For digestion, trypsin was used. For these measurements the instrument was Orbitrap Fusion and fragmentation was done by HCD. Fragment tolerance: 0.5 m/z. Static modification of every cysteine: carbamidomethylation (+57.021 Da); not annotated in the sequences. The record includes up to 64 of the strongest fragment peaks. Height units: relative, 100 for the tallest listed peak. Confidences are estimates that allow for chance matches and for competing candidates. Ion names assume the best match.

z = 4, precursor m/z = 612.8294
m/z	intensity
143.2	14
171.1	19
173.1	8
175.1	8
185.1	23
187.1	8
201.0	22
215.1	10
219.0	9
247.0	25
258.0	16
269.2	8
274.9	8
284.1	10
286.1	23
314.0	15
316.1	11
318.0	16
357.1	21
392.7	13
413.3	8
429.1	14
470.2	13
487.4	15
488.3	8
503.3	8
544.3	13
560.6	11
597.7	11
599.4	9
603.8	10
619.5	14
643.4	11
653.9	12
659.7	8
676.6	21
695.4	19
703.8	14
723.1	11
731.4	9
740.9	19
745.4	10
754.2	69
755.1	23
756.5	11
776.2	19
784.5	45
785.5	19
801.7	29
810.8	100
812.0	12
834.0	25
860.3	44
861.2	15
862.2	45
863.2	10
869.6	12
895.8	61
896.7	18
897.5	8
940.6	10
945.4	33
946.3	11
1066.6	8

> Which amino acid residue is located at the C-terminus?
Arginine, symbol R.

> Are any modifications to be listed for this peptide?
Nope.

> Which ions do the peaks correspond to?
175.1	y1
487.4	y4
784.5	y7
703.8	y12++
754.2	y13++
810.8	y14++
860.3	y15++
895.8	y16++
945.4	y17++
247.0	b2
318.0	b3
776.2	b14++
286.1	y2-NH3
599.4	y5-NH3
429.1	b4-H2O
219.0	a2
785.5	y7 M+1

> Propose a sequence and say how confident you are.
MDAELVAVLTQENHLPAEALKR [99%]

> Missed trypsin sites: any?
Cleavage did not occur after K21; the total is 1.

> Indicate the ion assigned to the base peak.
m/z 810.8 is labelled y14++, which refers to the last 14 residues (LTQENHLPAEALKR), charge 2+.

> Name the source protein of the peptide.
DUF1186 domain-containing protein (KEC54_09360, A0AAX3WJG3), residues 1 to 22 (shared; other genes: 1).